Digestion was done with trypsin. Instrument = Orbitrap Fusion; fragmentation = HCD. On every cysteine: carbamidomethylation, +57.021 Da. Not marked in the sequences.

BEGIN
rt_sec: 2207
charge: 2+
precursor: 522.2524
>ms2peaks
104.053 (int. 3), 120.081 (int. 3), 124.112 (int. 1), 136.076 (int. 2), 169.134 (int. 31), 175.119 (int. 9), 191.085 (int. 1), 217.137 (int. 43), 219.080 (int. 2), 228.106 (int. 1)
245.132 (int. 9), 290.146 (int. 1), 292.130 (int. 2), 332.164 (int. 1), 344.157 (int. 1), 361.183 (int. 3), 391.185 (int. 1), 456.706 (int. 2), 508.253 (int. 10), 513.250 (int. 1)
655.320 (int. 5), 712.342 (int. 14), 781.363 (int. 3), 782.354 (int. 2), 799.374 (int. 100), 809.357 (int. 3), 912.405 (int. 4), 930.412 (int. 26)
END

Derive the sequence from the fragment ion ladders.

The 2+ precursor at m/z 522.2524 corresponds to a neutral mass of 1042.490 Da.

y series (read from the C-terminus; start 19.018, water plus a proton):
y1 175.119: +156.101 = R
y2 290.146: +115.027 = D
y3 361.183: +71.037 = A
y4 508.253: +147.070 = F
y5 655.320: +147.067 = F
y6 712.342: +57.022 = G
y7 799.374: +87.032 = S
y8 930.412: +131.038 = M
Remaining mass between the last y ion and MH+: 113.09 = L/I

For the b series, read from the N-terminus and start from a proton (1.007):
b2 245.132: +244.125 = a mass that would fit F + P, or L/I + M
b3 332.164: +87.032 = S

The spectrum matches IMSGFFADR, whose calculated mass is 1042.491 Da. The steps do not tell L from I, so the letters chosen there are not shown by the ladders.

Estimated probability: 99%
Peak identities:
- 104.053: imm M
- 120.081: imm F
- 175.119: y1+
- 191.085: int. MS-CO
- 217.137: a2+
- 219.080: int. MS
- 245.132: b2+
- 290.146: y2+
- 292.130: int. SGF
- 332.164: b3+
- 344.157: y3-NH3+
- 361.183: y3+
- 391.185: y7-H2O++
- 456.706: y8-H2O++
- 508.253: y4+
- 513.250: p-H2O++
- 655.320: y5+
- 712.342: y6+
- 781.363: y7-H2O+
- 782.354: y7-NH3+
- 799.374: y7+
- 912.405: y8-H2O+
- 930.412: y8+